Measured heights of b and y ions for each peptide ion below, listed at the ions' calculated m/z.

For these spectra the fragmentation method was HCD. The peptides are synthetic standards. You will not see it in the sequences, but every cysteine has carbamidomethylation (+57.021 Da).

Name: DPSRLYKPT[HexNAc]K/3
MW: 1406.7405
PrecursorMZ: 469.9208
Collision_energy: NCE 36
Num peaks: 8
147.113 689 y1
213.087 70 b2
300.119 20 b3
456.220 190 b4
479.261 200 b8(2+)
569.304 120 b5
732.367 390 b6
860.462 999 b7

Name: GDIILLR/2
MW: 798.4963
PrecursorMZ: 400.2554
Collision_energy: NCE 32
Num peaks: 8
173.056 70 b2
175.119 270 y1
286.140 120 b3
288.203 150 y2
399.224 20 b4
401.287 859 y3
514.371 999 y4
627.455 190 y5

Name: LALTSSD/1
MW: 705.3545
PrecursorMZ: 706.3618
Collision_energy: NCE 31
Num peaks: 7
185.128 999 b2
221.077 589 y2
298.213 519 b3
308.109 270 y3
399.260 400 b4
409.157 430 y4
522.241 390 y5

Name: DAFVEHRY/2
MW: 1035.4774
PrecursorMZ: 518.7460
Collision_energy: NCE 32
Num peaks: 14
182.081 180 y1
187.071 250 b2
302.646 30 y4(2+)
334.140 300 b3
338.182 170 y2
352.180 150 y5(2+)
425.714 300 y6(2+)
428.209 20 b7(2+)
433.208 30 b4
461.233 80 y7(2+)
475.241 649 y3
604.284 999 y4
703.352 879 y5
850.421 370 y6

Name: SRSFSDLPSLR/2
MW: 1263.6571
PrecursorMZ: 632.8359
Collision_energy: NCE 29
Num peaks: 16
175.119 200 y1
244.140 60 b2
288.203 10 y2
331.172 30 b3
472.288 130 y4
565.273 10 b5
585.372 999 y5
589.320 20 y10(2+)
680.300 959 b6
700.399 30 y6
787.431 70 y7
793.384 160 b7
934.499 50 y8
977.469 60 b9
1021.531 170 y9
1090.553 90 b10

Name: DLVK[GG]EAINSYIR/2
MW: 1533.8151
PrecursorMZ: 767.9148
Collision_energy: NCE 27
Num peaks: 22
175.119 150 y1
229.118 549 b2
288.203 90 y2
328.187 220 b3
451.266 100 y3
538.298 210 y4
570.325 200 b4
604.325 999 y9(2+)
652.341 500 y5
653.859 769 y10(2+)
699.367 120 b5
710.401 90 y11(2+)
765.425 370 y6
770.404 100 b6
836.462 689 y7
883.488 110 b7
965.505 969 y8
997.531 40 b8
1084.563 20 b9
1207.643 460 y9
1306.711 60 y10
1360.711 30 b11

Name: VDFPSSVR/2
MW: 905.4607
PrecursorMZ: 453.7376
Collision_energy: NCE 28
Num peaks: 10
175.119 30 y1
215.103 260 b2
273.156 330 y5(2+)
346.690 290 y6(2+)
361.219 20 y3
362.171 40 b3
448.251 190 y4
545.304 999 y5
692.373 370 y6
807.400 240 y7

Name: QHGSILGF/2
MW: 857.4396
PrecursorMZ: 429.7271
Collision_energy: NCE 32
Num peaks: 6
166.086 999 y1
223.108 470 y2
266.125 140 b2
410.178 70 b4
523.262 200 b5
636.346 90 b6

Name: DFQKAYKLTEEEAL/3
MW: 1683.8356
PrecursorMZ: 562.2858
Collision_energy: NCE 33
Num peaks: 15
132.102 999 y1
203.139 260 y2
263.103 190 b2
391.161 120 b3
497.771 10 b8(2+)
519.256 50 b4
548.295 30 b9(2+)
590.293 160 b5
612.817 40 b10(2+)
677.338 100 b11(2+)
741.859 100 b12(2+)
753.357 180 b6
777.378 60 b13(2+)
881.452 30 b7
994.536 30 b8

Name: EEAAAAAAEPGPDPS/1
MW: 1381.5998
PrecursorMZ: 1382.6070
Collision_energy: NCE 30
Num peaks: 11
203.103 90 y2
330.130 30 b3
401.167 30 b4
415.182 70 y4
472.204 90 y5
543.241 70 b6
569.257 999 y6
614.278 70 b7
685.315 40 b8
698.299 60 y7
814.358 20 b9

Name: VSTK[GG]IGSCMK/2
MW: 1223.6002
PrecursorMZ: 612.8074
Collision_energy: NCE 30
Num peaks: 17
147.113 120 y1
187.108 140 b2
278.153 70 y2
438.184 90 y3
469.233 210 y7(2+)
519.757 579 y8(2+)
525.216 120 y4
530.293 100 b4
563.273 300 y9(2+)
582.237 999 y5
643.377 110 b5
695.321 879 y6
937.459 250 y7
947.461 30 b8
1038.507 250 y8
1078.502 20 b9
1125.539 150 y9